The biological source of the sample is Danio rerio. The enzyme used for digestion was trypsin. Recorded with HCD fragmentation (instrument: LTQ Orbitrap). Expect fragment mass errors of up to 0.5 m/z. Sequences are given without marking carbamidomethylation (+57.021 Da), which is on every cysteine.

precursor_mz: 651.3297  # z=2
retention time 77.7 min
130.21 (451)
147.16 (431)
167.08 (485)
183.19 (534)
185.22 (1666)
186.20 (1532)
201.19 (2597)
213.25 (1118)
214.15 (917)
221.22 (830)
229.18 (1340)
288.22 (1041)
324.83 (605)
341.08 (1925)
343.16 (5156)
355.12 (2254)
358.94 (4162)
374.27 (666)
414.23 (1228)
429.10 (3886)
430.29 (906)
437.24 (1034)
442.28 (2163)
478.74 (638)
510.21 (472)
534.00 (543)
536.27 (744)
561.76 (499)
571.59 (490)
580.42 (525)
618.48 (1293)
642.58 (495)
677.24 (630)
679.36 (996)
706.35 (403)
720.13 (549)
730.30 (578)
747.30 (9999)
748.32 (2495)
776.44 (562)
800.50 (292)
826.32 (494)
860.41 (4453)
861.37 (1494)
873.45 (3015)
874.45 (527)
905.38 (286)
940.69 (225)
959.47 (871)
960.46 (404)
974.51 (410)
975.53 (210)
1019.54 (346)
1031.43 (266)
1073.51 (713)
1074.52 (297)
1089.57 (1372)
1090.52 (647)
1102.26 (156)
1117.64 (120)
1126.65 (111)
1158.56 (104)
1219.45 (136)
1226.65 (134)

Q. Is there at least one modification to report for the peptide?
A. No, none.

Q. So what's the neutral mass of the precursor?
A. Using (m/z − 1.00728) × 2, the mass is 1300.645 Da.

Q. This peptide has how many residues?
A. 11 residues in total.

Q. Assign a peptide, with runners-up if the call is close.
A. DINVLPSCDLR (0.99)

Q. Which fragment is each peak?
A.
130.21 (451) ?
147.16 (431) ?
167.08 (485) ?
183.19 (534) ?
185.22 (1666) ?
186.20 (1532) ?
201.19 (2597) a2
213.25 (1118) ?
214.15 (917) ?
221.22 (830) ?
229.18 (1340) b2
288.22 (1041) y2
324.83 (605) ?
341.08 (1925) ?
343.16 (5156) b3
355.12 (2254) ?
358.94 (4162) ?
374.27 (666) y6 2+
414.23 (1228) a4
429.10 (3886) ?
430.29 (906) ?
437.24 (1034) ?
442.28 (2163) b4
478.74 (638) ?
510.21 (472) ?
534.00 (543) ?
536.27 (744) ?
561.76 (499) ?
571.59 (490) ?
580.42 (525) ?
618.48 (1293) ?
642.58 (495) ?
677.24 (630) ?
679.36 (996) ?
706.35 (403) ?
720.13 (549) ?
730.30 (578) y6-NH3
747.30 (9999) y6
748.32 (2495) y6 M+1
776.44 (562) ?
800.50 (292) ?
826.32 (494) ?
860.41 (4453) y7
861.37 (1494) y7 M+1
873.45 (3015) ?
874.45 (527) ?
905.38 (286) ?
940.69 (225) ?
959.47 (871) y8
960.46 (404) y8 M+1
974.51 (410) ?
975.53 (210) ?
1019.54 (346) ?
1031.43 (266) ?
1073.51 (713) y9
1074.52 (297) y9 M+1
1089.57 (1372) ?
1090.52 (647) ?
1102.26 (156) ?
1117.64 (120) ?
1126.65 (111) ?
1158.56 (104) ?
1219.45 (136) ?
1226.65 (134) ?

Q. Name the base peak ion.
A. The m/z 747.30 peak is y6, meaning the last 6 residues (PSCDLR), charge 1+.

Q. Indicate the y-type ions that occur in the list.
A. y2, y6, y7, y8 and y9.